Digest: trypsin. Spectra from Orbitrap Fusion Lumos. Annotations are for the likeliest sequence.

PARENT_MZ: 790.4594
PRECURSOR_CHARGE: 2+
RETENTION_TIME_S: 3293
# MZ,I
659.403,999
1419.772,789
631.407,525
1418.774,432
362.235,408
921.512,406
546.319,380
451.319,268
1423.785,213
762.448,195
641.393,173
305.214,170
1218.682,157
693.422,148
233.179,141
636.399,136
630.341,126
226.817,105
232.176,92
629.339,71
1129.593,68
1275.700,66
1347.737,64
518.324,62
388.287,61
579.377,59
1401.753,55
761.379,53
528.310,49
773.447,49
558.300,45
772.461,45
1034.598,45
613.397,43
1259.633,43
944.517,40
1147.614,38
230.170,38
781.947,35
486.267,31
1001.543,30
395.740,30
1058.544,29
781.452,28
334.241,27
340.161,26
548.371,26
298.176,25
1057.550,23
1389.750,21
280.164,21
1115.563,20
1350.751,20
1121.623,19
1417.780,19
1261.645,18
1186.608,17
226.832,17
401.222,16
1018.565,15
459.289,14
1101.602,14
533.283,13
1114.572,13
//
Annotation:
- 659.40: b4
- 631.41: a4
- 362.24: b1
- 921.51: y6
- 546.32: b3
- 451.32: y1
- 641.39: b4-H2O
- 305.21: cleaved tag
- 1218.68: y9
- 693.42: y4
- 636.40: y3
- 1129.59: b9
- 518.32: a3
- 579.38: y2
- 528.31: b3-H2O
- 773.45: y5-NH3
- 1034.60: y7
- 944.52: b7
- 781.95: p-NH3^2+
- 1001.54: b8
- 395.74: y5^2+
- 781.45: p-H2O^2+
- 334.24: a1
- 340.16: int(PGGQ)
- 298.18: int(PSI)
- 280.16: int(PSI-H2O)
- 1121.62: y8
- 459.29: b2
- 1101.60: a9
Sequence: [TMTpro]-GPSIMPGGQK[TMTpro] (confidence 0.99)
Modified residues: a TMTpro tag on the N-terminus and a TMTpro tag on K10; Precursor mass error: -0.4 ppm; Intensity explained: 59%; Backbone bonds with an ion: 9 of 9; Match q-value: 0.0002; Observed mass: 1578.904 Da; Order not fixed by the main ion series: none